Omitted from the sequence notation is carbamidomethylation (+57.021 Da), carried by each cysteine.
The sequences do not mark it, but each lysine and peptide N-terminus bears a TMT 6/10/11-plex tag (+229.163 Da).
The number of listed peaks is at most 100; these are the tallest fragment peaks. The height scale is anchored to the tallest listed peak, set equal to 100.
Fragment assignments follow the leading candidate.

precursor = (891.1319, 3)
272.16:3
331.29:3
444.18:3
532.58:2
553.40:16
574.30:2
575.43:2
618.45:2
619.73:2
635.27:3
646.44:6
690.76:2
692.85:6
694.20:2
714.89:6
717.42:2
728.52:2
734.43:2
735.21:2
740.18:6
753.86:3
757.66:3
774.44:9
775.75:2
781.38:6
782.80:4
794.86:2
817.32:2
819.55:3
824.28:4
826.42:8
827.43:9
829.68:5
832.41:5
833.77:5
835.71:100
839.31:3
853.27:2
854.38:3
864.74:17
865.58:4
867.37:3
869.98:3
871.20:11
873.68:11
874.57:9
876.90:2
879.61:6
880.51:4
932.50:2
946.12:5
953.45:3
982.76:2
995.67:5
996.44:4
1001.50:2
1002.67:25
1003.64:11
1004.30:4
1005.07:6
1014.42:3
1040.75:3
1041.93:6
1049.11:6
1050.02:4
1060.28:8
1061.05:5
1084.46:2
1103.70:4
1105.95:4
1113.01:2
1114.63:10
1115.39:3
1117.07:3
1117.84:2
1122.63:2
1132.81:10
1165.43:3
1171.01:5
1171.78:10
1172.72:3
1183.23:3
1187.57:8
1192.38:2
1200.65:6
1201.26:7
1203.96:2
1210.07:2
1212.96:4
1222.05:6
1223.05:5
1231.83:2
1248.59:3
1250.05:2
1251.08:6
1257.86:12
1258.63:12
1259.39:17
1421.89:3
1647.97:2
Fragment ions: none made
Sequence: none found

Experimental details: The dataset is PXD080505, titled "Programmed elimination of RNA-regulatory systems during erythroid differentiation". Species listed for the study: Homo sapiens and Mus musculus. Sample details: material: sorted blood reticulocytes; method: TMT multiplexed, SPS-MS3 with FAIMS; fraction: BPRP fraction 11. For digestion, trypsin was used. Fragmentation was carried out by CID. Low-resolution MS/MS; allow 0.5 m/z on fragment masses.